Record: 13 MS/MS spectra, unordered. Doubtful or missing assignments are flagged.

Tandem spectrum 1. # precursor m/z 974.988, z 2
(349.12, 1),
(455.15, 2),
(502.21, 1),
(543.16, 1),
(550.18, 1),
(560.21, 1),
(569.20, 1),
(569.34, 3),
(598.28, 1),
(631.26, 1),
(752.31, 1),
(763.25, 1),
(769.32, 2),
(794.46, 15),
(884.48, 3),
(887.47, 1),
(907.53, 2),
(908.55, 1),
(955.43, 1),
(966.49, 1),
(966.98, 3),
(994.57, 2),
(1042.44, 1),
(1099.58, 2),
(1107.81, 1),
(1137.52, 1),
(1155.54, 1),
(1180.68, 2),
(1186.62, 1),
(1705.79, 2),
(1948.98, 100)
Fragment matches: 569.34 -> y5+, 794.46 -> y7+ +PQ, 907.53 -> y8+ +I, 994.57 -> y9+ +S, 1180.68 -> y11+ +SV, 455.15 -> b4+, 569.20 -> b5+ +N, 769.32 -> b7+ +SL, 955.43 -> b9+ +SV, 1042.44 -> b10+ +S, 1155.54 -> b11+ +I, 1137.52 -> b11-H2O+, 966.49 -> parent-NH3++, 1948.98 -> parent+
Ranked matches:
1) SDHDNSLSVSIPQPSPLR, 90%
Mods: none; Share of listed intensity explained: 84%; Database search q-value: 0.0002; Neutral mass: 1947.961 Da

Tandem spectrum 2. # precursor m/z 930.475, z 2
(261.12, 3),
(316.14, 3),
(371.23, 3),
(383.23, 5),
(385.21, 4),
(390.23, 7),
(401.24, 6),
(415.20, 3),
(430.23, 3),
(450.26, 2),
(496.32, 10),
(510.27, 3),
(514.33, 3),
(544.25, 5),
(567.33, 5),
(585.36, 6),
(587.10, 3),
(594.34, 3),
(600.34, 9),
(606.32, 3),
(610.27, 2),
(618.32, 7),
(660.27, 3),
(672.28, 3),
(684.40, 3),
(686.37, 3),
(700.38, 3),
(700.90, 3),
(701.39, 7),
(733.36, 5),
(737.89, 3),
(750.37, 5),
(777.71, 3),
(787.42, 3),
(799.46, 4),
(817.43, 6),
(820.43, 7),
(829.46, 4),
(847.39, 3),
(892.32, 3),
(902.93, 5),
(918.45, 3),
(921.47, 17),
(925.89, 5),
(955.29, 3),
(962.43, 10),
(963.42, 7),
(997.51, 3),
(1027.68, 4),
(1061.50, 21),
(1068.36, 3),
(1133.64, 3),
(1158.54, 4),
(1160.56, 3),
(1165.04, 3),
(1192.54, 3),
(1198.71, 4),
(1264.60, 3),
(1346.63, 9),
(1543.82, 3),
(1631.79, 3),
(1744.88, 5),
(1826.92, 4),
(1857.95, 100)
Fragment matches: 390.23 -> y4+, 618.32 -> y6+ +PM, 733.36 -> y7+ +D, 847.39 -> y8+ +N, 962.43 -> y9+ +N(deam), 1061.50 -> y10+ +V, 1160.56 -> y11+ +V, 1346.63 -> y13+ +AD, 514.33 -> b5+, 585.36 -> b6+ +A, 700.38 -> b7+ +D, 799.46 -> b8+ +V, 496.32 -> b5-H2O+, 921.47 -> parent-H2O++, 385.21 -> internal-VADV, 401.24 -> internal-ITSV
Ranked matches:
1) LITSVADVVN(deam)NDPMVGSK, 90%
2) LITSVADVVNN(deam)DPMVGSK, 10%
These differ only in where the modification sits.
Mods: deamidation on N10; Share of listed intensity explained: 30%; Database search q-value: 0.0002; Neutral mass: 1858.935 Da

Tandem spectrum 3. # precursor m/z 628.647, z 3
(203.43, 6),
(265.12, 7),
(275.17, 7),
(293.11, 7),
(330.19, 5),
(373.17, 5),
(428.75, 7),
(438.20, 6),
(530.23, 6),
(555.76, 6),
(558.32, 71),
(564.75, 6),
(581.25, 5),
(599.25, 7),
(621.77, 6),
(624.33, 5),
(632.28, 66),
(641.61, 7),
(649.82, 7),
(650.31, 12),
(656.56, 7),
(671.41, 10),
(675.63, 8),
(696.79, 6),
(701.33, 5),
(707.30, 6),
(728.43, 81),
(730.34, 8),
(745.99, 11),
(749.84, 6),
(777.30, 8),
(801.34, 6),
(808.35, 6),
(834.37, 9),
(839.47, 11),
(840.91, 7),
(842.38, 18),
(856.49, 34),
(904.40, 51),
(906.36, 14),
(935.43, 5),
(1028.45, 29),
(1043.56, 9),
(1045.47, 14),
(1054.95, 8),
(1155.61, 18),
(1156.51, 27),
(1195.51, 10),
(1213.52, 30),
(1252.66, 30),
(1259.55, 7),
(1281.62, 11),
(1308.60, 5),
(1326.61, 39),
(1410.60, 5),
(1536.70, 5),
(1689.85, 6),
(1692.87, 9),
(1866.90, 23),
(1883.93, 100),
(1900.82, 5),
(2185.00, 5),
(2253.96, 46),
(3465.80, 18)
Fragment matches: 558.32 -> y6+, 671.41 -> y7+ +L, 728.43 -> y8+ +G, 856.49 -> y9+ +Q, 428.75 -> y9++, 1155.61 -> y12+ +P(ox)GE, 1252.66 -> y13+ +P, 1689.85 -> y18+, 632.28 -> b7+, 842.38 -> b9+ +PP(ox), 1028.45 -> b11+ +GE, 1156.51 -> b12+ +Q, 1213.52 -> b13+ +G, 1326.61 -> b14+ +L, 840.91 -> b18++, 839.47 -> y9-NH3+, 1195.51 -> b13-H2O+, 1308.60 -> b14-H2O+, 1883.93 -> parent+, 438.20 -> internal-P(ox)GPP(ox)G
Ranked matches:
1) GHP(ox)GPP(ox)GPP(ox)GEQGLP(ox)GLAGK, 65%
Neutral mass: 1882.919 Da

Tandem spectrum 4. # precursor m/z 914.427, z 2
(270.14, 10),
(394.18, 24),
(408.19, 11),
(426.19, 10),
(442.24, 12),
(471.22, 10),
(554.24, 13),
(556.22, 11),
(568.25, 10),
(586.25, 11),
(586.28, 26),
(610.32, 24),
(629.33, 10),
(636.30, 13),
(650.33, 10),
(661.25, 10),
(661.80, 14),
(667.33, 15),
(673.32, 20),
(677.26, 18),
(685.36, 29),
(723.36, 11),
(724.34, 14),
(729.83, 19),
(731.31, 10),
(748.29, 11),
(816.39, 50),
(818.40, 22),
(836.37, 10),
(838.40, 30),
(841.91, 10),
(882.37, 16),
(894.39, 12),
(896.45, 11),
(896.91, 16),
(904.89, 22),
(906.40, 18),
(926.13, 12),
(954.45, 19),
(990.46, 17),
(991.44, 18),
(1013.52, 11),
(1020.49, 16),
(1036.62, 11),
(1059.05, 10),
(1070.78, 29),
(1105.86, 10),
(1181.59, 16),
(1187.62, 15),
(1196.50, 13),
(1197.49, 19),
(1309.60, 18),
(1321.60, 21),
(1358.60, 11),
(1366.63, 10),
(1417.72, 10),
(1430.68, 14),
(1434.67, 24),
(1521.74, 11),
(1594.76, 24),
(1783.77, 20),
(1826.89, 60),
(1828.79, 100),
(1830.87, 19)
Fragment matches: 838.40 -> y9+, 1358.60 -> y15+, 685.36 -> b8+, 816.39 -> b9+ +M, 990.46 -> b11+ +SS, 636.30 -> y7-H2O+, 610.32 -> b7-H2O+
Ranked matches:
1) VSSPVASGMSSPSGGSTVSF, 60%
Neutral mass: 1826.839 Da

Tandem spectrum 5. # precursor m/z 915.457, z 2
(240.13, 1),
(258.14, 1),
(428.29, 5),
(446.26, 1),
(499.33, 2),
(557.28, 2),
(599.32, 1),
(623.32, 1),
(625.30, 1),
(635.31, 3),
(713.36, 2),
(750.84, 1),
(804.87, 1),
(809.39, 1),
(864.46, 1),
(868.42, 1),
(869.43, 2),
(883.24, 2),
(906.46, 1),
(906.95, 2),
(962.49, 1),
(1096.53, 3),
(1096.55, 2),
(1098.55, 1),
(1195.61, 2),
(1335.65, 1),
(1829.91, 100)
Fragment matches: 635.31 -> y5+, 962.49 -> y8+ +VEV, 868.42 -> b8+, 1096.53 -> b10+ +VE, 1195.61 -> b11+ +V, 713.36 -> b13++ +MV, 258.14 -> y2-H2O+, 906.46 -> parent-H2O++, 906.95 -> parent-NH3++, 1829.91 -> parent+
Ranked matches:
1) (+26)-RGSIGENQVEVMVEEK, 30%
Neutral mass: 1828.899 Da

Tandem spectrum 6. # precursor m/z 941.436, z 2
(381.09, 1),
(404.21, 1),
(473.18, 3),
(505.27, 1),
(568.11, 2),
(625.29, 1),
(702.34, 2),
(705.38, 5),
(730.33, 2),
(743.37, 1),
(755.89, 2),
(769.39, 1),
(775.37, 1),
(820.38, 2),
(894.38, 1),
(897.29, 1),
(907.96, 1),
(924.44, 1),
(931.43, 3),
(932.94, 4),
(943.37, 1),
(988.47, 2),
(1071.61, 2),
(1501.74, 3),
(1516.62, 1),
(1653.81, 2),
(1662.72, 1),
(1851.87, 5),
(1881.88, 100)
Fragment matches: 404.21 -> y4+, 505.27 -> y5+ +T, 705.38 -> y7+ +TV, 755.89 -> y14++, 820.38 -> y15++ +E, 473.18 -> b4+, 730.33 -> b6+ +KE, 775.37 -> b14++, 932.94 -> parent-NH3++, 1881.88 -> parent+
Ranked matches:
1) (+26)-SEETKENEGFTVTAEGK, 35%
Neutral mass: 1880.857 Da

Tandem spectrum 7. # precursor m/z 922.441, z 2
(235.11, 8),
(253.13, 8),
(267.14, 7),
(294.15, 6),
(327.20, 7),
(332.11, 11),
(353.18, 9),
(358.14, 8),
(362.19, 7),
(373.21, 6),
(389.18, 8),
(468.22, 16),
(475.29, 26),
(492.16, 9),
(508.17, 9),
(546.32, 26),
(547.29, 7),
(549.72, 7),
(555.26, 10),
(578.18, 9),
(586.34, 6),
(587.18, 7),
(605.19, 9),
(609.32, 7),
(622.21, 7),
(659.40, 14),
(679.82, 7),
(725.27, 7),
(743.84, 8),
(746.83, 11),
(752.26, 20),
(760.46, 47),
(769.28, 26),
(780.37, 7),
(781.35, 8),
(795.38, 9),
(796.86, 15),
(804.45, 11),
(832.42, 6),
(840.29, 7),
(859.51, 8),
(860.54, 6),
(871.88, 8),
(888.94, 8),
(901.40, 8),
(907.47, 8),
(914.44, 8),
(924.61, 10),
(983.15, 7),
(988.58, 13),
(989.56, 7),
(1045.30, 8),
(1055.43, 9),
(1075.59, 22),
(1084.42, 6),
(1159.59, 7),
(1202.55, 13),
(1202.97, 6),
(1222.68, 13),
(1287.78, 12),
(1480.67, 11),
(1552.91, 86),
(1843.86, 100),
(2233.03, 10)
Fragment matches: 475.29 -> y5+, 546.32 -> y6+ +A, 659.40 -> y7+ +L, 760.46 -> y8+ +T, 859.51 -> y9+ +V, 988.58 -> y10+ +E, 1075.59 -> y11+ +S, 1222.68 -> y12+ +F, 508.17 -> b5+, 622.21 -> b6+ +N, 769.28 -> b7+ +F, 1084.42 -> b10+ +SEV, 605.19 -> b6-NH3+, 752.26 -> b7-NH3+, 1843.86 -> parent+
Ranked matches:
1) MSSN(deam)SNFSEVTLAGLASK, 90%
Mods: deamidation on N4; Share of listed intensity explained: 41%; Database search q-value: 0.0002; Neutral mass: 1842.867 Da

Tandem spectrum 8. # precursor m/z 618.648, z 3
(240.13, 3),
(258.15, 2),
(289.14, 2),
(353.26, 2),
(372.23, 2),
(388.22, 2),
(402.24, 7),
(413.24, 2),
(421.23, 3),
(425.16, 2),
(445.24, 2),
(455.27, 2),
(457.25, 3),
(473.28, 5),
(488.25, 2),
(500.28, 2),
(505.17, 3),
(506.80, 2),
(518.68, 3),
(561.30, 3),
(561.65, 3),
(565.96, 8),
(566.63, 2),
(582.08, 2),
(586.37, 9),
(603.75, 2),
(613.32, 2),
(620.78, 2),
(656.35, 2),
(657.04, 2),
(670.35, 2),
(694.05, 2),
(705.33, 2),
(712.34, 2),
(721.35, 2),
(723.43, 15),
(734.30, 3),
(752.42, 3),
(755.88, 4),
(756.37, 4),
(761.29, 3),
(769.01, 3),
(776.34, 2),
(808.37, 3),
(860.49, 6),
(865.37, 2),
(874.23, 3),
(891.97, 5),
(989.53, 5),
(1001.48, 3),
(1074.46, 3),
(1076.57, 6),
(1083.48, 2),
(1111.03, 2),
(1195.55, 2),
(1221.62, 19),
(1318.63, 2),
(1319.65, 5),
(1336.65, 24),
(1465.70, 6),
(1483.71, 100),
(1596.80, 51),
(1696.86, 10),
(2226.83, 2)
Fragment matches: 402.24 -> y3+ +LNR, 473.28 -> y4+ +A, 586.37 -> y5+ +L, 723.43 -> y6+ +H, 860.49 -> y7+ +H, 989.53 -> y8+ +Q(deam), 1221.62 -> y10+ +TM, 1336.65 -> y11+ +D, 1483.71 -> y12+ +F, 1596.80 -> y13+ +L, 565.96 -> y14+++ +V, 258.15 -> b3+ +ASV, 1318.63 -> y11-H2O+, 1465.70 -> y12-H2O+, 240.13 -> b3-H2O+
Ranked matches:
1) ASVLFDTMQ(deam)HHLALNR, 99%
Mods: deamidation on Q9; Share of listed intensity explained: 65%; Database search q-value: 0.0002; Neutral mass: 1852.922 Da

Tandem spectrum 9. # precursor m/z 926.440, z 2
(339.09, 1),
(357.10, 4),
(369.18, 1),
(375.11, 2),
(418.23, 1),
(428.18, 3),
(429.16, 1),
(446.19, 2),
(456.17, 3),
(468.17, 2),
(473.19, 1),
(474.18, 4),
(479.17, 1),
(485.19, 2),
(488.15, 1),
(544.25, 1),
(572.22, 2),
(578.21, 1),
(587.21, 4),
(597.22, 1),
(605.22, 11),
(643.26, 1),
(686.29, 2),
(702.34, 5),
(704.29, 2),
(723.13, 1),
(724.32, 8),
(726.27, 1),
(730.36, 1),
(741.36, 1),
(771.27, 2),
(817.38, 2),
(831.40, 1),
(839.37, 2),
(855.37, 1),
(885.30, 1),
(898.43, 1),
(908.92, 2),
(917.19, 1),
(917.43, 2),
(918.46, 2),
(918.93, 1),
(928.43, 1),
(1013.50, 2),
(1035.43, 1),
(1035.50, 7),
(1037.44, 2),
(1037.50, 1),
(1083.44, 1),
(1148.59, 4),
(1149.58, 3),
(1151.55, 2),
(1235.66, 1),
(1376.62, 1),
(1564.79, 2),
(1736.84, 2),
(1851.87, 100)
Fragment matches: 724.32 -> y6+, 1035.50 -> y9+ +PTI, 1148.59 -> y10+ +L, 1564.79 -> y14+, 1736.84 -> y16+ +GD, 375.11 -> b4+, 474.18 -> b5+ +V, 605.22 -> b6+ +M, 704.29 -> b7+ +V, 817.38 -> b8+ +L, 1376.62 -> b13+, 831.40 -> y15-H2O++, 357.10 -> b4-H2O+, 456.17 -> b5-H2O+, 587.21 -> b6-H2O+, 686.29 -> b7-H2O+, 446.19 -> a5+, 917.43 -> parent-H2O++, 1851.87 -> parent+, 578.21 -> internal-PE(na)EEA
Ranked matches:
1) DGDSVMVLPTIPEEEAK + a sodium ion in place of a proton (+21.982 Da) (site open), 90%
Neutral mass: 1850.865 Da

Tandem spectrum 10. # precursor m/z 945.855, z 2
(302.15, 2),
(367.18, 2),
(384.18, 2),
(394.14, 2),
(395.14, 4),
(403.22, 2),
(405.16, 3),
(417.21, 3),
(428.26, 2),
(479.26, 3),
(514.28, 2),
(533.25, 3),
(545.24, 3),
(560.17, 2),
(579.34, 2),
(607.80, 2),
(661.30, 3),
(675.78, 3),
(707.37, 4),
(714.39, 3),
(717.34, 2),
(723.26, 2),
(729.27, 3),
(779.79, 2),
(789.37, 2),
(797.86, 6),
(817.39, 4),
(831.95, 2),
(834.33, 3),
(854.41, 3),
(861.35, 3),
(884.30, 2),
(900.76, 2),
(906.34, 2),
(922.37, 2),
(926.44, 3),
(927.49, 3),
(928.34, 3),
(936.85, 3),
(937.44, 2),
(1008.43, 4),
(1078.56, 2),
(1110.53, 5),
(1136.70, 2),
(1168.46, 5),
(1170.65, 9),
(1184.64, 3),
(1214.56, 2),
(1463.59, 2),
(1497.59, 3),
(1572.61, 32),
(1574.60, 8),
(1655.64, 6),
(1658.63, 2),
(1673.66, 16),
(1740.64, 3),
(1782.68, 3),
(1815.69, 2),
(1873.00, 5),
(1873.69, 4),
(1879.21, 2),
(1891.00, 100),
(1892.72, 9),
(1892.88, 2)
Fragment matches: 394.14 -> y3+ +C(cam)TN, 861.35 -> y8+, 1008.43 -> y9+ +F, 1168.46 -> y10+ +C(cam), 1572.61 -> y13+ +PC(cam)F, 1673.66 -> y14+ +T, 723.26 -> b6+, 1497.59 -> b13+, 729.27 -> y12-H2O++, 1655.64 -> y14-H2O+, 1815.69 -> y15-H2O+, 1740.64 -> b15-H2O+, 936.85 -> parent-H2O++, 405.16 -> internal-PC(cam)F
Ranked matches:
1) GC(cam)TPC(cam)FC(cam)FGHSSVC(cam)TN, 90%
Mods: carbamidomethylation on C2, carbamidomethylation on C5, carbamidomethylation on C7 and carbamidomethylation on C14; Share of listed intensity explained: 26%; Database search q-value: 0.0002; Neutral mass: 1889.695 Da

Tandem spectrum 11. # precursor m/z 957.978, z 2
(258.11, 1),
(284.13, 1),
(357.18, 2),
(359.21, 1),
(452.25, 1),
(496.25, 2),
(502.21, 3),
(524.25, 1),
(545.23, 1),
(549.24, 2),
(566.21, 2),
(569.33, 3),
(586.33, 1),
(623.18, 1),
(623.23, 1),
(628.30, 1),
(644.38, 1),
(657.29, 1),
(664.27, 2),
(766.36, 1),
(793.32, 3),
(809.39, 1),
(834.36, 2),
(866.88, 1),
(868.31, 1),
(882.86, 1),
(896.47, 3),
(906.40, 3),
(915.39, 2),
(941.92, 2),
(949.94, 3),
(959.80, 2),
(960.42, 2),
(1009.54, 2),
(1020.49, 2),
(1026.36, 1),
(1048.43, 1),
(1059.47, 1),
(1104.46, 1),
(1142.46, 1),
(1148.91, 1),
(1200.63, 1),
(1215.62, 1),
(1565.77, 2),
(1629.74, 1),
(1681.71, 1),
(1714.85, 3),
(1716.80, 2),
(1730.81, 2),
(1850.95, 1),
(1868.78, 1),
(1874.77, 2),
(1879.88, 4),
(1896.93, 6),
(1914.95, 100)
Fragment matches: 549.24 -> y4+, 664.27 -> y5+ +D, 793.32 -> y6+ +E, 906.40 -> y7+ +L, 896.47 -> b7+, 1009.54 -> b8+ +I, 1629.74 -> y13-H2O+, 766.36 -> b6-NH3+, 1914.95 -> parent+
Ranked matches:
1) (+26)-KLEEEQIILEDQNC(cam)K, 25%
Neutral mass: 1913.941 Da

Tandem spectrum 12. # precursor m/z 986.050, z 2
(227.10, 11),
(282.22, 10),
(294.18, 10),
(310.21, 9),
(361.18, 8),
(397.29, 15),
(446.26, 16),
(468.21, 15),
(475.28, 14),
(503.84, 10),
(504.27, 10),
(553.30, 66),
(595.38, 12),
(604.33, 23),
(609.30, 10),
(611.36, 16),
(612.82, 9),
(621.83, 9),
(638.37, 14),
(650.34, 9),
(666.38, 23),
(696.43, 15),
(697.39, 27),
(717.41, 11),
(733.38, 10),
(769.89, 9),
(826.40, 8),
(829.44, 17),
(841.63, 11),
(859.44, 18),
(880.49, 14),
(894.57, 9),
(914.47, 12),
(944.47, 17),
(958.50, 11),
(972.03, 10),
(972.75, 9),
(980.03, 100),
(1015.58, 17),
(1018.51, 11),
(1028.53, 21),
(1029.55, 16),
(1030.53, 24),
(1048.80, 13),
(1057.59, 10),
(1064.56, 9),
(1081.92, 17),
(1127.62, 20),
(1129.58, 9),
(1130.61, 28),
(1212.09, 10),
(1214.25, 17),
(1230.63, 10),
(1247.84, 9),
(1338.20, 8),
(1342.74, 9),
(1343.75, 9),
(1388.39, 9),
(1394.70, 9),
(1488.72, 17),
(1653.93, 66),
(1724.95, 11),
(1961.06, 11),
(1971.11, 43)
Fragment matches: 446.26 -> y4+, 859.44 -> y7+ +HFE, 958.50 -> y8+ +V, 1029.55 -> y9+ +A, 1342.74 -> y12+ +LTV, 1653.93 -> y15+ +PTL, 1724.95 -> y16+ +A, 611.36 -> b6-H2O+, 1971.11 -> parent+
Ranked matches:
1) VFAPTLLTVAVHFEEVAK, 80%
Neutral mass: 1970.085 Da

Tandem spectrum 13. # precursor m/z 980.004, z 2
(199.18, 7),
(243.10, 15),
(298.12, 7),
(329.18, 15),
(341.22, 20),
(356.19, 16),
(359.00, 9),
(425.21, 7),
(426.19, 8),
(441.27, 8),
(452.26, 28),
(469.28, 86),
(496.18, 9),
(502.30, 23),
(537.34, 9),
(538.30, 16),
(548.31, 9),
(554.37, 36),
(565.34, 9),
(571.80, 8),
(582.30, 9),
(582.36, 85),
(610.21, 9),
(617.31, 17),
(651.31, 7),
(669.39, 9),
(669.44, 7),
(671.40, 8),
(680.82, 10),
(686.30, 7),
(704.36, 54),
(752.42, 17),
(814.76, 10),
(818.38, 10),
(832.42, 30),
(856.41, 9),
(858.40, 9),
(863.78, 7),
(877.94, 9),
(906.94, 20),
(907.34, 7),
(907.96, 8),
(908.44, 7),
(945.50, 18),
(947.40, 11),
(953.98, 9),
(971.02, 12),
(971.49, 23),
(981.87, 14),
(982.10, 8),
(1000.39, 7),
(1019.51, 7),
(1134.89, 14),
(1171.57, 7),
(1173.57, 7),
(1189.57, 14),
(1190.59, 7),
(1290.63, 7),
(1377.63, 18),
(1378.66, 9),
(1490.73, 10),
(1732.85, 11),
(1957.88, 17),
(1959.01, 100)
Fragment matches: 502.30 -> y4+, 617.31 -> y5+ +D, 704.36 -> y6+ +S, 832.42 -> y7+ +Q, 945.50 -> y8+ +I, 1189.57 -> y10+ +N(deam)E, 1290.63 -> y11+ +T, 1377.63 -> y12+ +S, 1490.73 -> y13+ +I, 1732.85 -> y15+ +NQ, 341.22 -> b3+ +IIN, 469.28 -> b4+ +Q, 582.36 -> b5+ +I, 669.39 -> b6+ +S, 1171.57 -> y10-H2O+, 680.82 -> y12-NH3++, 858.40 -> y15-NH3++, 452.26 -> b4-NH3+, 565.34 -> b5-NH3+, 752.42 -> b7-H2O+, 199.18 -> a2+, 554.37 -> a5+, 971.02 -> parent-H2O++, 971.49 -> parent-NH3++, 1959.01 -> parent+, 329.18 -> internal-QIS, 356.19 -> internal-INQ
Ranked matches:
1) IINQISTN(deam)EIQSDQNLK, 95%
Mods: deamidation on N8; Share of listed intensity explained: 67%; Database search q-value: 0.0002; Neutral mass: 1957.993 Da

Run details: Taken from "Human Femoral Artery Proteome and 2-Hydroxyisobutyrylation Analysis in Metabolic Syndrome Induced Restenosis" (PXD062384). Derived from Homo sapiens. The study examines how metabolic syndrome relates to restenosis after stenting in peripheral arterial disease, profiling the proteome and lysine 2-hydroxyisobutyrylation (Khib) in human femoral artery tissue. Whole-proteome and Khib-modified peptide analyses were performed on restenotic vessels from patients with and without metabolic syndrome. The sample was digested using trypsin. The measurements were made on timsTOF Pro. These are deconvoluted peaks, so an ion of higher charge, the precursor included, can appear at its 1+ m/z.